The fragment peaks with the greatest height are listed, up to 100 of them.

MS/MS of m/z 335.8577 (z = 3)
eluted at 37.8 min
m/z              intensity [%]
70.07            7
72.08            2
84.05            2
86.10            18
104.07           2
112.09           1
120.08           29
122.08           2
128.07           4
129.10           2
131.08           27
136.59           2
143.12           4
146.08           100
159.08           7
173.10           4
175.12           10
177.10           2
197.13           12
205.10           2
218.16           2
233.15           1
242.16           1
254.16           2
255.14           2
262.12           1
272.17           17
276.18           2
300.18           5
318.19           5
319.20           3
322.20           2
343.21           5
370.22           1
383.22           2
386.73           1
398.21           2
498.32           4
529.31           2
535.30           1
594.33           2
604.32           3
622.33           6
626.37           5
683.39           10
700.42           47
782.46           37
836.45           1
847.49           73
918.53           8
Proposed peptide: SAFGGAARLR
Certainty: very high
Chemical formula: C43H72N16O12
Calculated mass: 1004.5516 Da
Error: -0.3 ppm
Backbone bonds with an ion: 5 of 9
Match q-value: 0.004
Protein match: BLOC-2 complex member HPS6 (HPS6, Q86YV9)
Position in protein: 14-23
Organism: Homo sapiens
Order not fixed by the main ion series: G5-L9
Peak assignments:
- y1, 175.12
- y6^2+, 322.20
- y7, 700.42
- y8, 847.49
- y9, 918.53
- b2, 159.08
- y4-NH3, 498.32
- y6-NH3, 626.37
- y7-NH3, 683.39
- a2, 131.08
- internal FG-CO, 177.10
- internal FG, 205.10
- internal FGG, 262.12
- Imm-L/I, 86.10
- Imm-R-NH3, 112.09
- Imm-F, 120.08

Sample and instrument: Species of origin: Homo sapiens. Recorded for this sample: extract: MHC class I immunoprecipitated peptides. Digestion: none; peptides measured without protease treatment. Spectrometer: orbitrap.